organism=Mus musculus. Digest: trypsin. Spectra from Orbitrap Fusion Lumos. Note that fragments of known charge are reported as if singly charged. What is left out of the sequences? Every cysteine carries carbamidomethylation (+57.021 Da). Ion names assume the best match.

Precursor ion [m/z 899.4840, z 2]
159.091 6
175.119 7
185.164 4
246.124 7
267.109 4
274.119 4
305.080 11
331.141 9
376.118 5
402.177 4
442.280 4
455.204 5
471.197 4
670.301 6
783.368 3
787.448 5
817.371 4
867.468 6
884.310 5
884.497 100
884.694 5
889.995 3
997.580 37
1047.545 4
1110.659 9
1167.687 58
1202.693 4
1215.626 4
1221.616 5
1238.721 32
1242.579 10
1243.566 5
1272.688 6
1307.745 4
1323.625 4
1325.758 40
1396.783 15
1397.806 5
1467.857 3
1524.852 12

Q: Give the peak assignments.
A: Imm-W at 159.091, y1 at 175.119, a2 at 246.124, b2 at 274.119, b3 at 331.141, b4 at 402.177, b5-H2O at 455.204, b8-H2O at 670.301, y7 at 787.448, y8-NH3 at 867.468, y8 at 884.497, y9 at 997.580, y10 at 1110.659, y11 at 1167.687, y12 at 1238.721, y13-H2O at 1307.745, y13 at 1325.758, y14 at 1396.783, y16 at 1524.852

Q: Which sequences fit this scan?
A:
* SWGAASAGLLPNGQVLTR [99%]

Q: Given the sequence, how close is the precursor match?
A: The expected m/z is 899.4839, making the error +0.1 ppm.

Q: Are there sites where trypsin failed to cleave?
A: None.